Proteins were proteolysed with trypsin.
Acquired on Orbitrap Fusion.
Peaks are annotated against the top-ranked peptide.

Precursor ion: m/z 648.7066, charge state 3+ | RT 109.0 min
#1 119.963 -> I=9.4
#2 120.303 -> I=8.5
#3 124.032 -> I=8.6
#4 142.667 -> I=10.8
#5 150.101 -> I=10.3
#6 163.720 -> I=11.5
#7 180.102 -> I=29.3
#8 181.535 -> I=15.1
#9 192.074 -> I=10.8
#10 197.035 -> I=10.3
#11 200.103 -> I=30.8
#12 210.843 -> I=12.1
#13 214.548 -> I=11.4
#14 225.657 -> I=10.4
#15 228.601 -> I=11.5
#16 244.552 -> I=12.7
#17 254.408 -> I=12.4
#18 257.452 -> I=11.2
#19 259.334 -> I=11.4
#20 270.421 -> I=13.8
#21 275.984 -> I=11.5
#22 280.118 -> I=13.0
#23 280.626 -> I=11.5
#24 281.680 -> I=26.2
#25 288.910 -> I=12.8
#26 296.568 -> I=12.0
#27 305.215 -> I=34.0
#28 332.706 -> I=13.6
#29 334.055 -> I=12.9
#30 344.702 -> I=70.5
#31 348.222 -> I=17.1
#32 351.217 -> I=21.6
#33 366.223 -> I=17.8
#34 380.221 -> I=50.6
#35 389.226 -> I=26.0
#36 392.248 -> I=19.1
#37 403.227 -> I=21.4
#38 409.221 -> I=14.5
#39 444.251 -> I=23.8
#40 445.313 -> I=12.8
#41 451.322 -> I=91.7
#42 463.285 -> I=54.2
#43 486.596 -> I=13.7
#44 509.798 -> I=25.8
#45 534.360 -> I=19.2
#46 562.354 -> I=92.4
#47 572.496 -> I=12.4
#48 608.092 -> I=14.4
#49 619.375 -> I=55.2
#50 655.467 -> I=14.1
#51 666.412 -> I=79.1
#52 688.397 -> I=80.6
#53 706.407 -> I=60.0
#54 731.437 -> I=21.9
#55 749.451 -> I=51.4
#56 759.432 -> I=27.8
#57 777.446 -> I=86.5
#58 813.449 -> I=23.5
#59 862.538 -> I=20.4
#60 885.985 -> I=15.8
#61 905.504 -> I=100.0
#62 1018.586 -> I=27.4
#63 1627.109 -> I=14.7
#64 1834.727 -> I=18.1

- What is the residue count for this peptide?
  A total of 13 residues.

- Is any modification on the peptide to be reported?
  Yes, it is modified: a TMTpro tag on the N-terminus, oxidation on M10 and a TMTpro tag on K13.

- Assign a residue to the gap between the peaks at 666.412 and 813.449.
  For a gap of 147.037, the match is methionine (M) with oxidation, with residue mass 147.035.

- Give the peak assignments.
  200.103 AQ internal
281.680 y2-NH3 2+
305.215 intact tag
392.248 b1
451.322 y1
463.285 b2
534.360 a3
562.354 b3
619.375 b4
666.412 y3
688.397 b5-H2O
706.407 b5
749.451 a6
759.432 b6-H2O
777.446 b6
813.449 y4
862.538 y5-CH4SO
905.504 b7
1018.586 b8

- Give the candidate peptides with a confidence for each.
  [+304.2071]-SAVGSAQLLM[+15.9949]SQK[+304.2071] (0.99)

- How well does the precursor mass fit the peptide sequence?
  -1.4 ppm, based on a calculated m/z of 648.7075.